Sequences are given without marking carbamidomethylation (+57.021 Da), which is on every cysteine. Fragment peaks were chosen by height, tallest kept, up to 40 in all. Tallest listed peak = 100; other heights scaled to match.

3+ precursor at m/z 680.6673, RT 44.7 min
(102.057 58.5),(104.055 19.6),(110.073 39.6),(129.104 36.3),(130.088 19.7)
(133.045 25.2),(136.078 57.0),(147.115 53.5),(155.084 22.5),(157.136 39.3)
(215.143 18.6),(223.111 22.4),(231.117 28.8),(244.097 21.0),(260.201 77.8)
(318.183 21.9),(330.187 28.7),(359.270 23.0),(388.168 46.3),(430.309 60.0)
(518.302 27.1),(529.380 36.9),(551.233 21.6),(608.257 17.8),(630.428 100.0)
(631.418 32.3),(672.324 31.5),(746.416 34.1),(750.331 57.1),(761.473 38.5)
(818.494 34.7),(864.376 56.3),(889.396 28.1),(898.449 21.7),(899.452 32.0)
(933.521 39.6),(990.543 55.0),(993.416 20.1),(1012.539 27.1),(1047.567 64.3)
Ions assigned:
147.115	y1 +K
260.201	y2 +L
359.270	y3 +V
430.309	y4 +A
529.380	y5 +V
630.428	y6 +T
761.473	y7 +M
818.494	y8 +G
933.521	y9 +N(+0.98)
990.543	y10 +G
1047.567	y11 +G
388.168	b3 +SYH
551.233	b4 +Y
608.257	b5 +G
750.331	b7 +AA
864.376	b8 +N
993.416	b9 +E
129.104	y1-H2O
130.088	y1-NH3
223.111	a2
244.097	int. NE
102.057	imm E
104.055	imm M
110.073	imm H
136.078	imm Y
Peptide candidates:
1. SYHYGAANEGGN(+0.98)GMTVAVLK - 98%
Modified residues: deamidation on N12
Elemental formula: C88H134N24O30S
Theoretical neutral mass: 2038.9418 Da
Explained intensity: 72%
Backbone bonds with an ion: 16 of 19
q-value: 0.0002
Protein: Endonuclease MutS2 (mutSB, A0A1D2L830)
Location: 765-784

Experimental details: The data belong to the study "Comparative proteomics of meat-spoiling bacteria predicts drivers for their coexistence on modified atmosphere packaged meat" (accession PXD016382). Sample conditions: material: bacterial cells; medium: meat simulation medium; time: exponential growth phase. Digestion of the proteins employed trypsin. Peptides were fragmented with HCD and the spectra were recorded on Q Exactive HF-X.